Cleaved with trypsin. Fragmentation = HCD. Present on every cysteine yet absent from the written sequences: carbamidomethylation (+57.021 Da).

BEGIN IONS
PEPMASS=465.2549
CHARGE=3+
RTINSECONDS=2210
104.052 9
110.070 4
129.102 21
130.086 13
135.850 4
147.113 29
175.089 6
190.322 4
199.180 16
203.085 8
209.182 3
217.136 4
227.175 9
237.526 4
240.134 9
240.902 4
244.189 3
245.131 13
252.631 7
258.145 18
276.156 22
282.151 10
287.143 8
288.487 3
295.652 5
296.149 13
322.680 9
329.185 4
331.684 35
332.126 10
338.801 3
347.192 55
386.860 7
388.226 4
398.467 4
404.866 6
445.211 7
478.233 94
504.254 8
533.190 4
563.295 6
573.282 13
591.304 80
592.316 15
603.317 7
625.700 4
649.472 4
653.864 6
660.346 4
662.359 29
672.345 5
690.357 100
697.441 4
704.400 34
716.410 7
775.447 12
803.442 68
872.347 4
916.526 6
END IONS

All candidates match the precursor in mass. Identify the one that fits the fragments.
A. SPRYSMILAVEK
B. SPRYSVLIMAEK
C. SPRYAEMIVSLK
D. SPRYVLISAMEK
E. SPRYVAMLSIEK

B - SPRYSVLIMAEK. b and y ions matched in the spectrum: 6 for A, 12 for B, 4 for C, 9 for D and 6 for E.

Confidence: 0.99
Ions assigned:
690.357,b6
478.233,y4
803.442,b7
347.192,y3
704.400,y6
662.359,a6
147.113,y1
276.156,y2
129.102,y1-H2O
258.145,y2-H2O
199.180,int LI-CO
296.149,b5++
130.086,y1-NH3
573.282,b5-H2O
245.131,int IM
775.447,a7
332.126,int MAE
227.175,int LI
104.052,imm(M)
287.143,b5-H2O++
203.085,int MA
504.254,b4
716.410,int PRYSVL
252.631,b4++
445.211,int IMAE
175.089,int MA-CO
653.864,y11++
916.526,b8
672.345,b6-H2O
217.136,int IM-CO
329.185,y3-H2O